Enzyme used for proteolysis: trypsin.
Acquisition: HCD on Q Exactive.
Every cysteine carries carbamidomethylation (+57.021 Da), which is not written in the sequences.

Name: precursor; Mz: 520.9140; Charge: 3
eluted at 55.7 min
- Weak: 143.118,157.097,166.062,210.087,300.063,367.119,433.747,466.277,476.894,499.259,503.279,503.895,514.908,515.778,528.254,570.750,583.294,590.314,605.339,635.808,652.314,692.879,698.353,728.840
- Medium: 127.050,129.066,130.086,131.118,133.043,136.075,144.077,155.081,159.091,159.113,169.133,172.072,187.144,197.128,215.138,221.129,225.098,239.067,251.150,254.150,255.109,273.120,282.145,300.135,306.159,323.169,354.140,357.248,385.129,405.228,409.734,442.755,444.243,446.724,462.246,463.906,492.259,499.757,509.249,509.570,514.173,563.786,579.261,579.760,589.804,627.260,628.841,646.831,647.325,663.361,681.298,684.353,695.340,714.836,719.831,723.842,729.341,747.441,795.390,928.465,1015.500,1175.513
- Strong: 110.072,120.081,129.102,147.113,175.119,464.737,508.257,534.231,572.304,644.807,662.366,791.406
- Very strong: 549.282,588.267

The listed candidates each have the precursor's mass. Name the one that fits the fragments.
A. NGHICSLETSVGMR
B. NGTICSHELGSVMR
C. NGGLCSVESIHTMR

B, NGTICSHELGSVMR. b and y ions matched: 8 for A, 17 for B and 5 for C.

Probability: 0.99
Peak assignments: 110.072 imm(H) | 133.043 imm(C(cam)) | 144.077 a2 | 172.072 b2 | 175.119 y1 | 187.144 int(TI-CO) | 197.128 int(TI-H2O) | 215.138 int(TI) | 225.098 int(SH) | 255.109 b3-H2O | 273.120 b3 | 306.159 y2 | 323.169 y6-NH3++ | 354.140 int(SHE) | 367.119 int(CSH-H2O) | 385.129 int(CSH) | 405.228 y3 | 464.737 y8++ | 492.259 y4 | 508.257 y9++ | 514.173 int(CSHE) | 514.908 precursor-H2O+++ | 549.282 y5 | 579.261 y10-H2O++ | 579.760 y10-NH3++ | 588.267 y10++ | 635.808 y11-H2O++ | 644.807 y11++ | 662.366 y6 | 695.340 y12++ | 714.836 y13-H2O++ | 723.842 y13++ | 791.406 y7 | 928.465 y8 | 1015.500 y9